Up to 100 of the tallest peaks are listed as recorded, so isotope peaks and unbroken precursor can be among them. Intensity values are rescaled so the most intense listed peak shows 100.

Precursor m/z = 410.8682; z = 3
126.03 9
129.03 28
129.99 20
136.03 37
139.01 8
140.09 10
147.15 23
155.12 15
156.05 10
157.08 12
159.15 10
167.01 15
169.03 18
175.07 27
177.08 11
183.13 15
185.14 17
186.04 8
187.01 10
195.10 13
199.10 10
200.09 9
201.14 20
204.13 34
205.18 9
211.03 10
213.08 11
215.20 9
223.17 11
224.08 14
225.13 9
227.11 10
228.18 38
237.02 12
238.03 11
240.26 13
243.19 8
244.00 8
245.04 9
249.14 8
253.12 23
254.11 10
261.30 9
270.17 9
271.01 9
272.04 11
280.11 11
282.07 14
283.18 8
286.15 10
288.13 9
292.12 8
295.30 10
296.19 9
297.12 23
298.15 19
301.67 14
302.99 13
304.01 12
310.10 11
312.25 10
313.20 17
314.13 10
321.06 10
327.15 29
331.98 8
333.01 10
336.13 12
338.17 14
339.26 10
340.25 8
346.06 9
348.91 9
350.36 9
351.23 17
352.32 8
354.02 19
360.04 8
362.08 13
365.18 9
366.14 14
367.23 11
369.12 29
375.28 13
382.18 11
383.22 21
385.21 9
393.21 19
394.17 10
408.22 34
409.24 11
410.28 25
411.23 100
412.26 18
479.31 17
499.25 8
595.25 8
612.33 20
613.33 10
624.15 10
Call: RAS(ph)LSDIGFGK [0.75] / RASLS(ph)DIGFGK [0.20]
Source protein: Cyclin-dependent kinase 18 (Cdk18, Q04899)
Species: Mus musculus
Measured neutral mass: 1229.583 Da
Annotated peaks for the first candidate:
147.15  y1 +K
204.13  y2 +G
351.23  y3 +F
408.22  y4 +G
261.30  y5++ +I
228.18  b2 +RA
595.25  b5 +S(ph)LS
249.14  b5-H3PO4++
409.24  y4 13C

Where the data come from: Origin (species): Mus musculus. Analysis was carried out on Orbitrap Fusion Lumos. Fragments were measured at unit resolution, so match them within 0.5 m/z.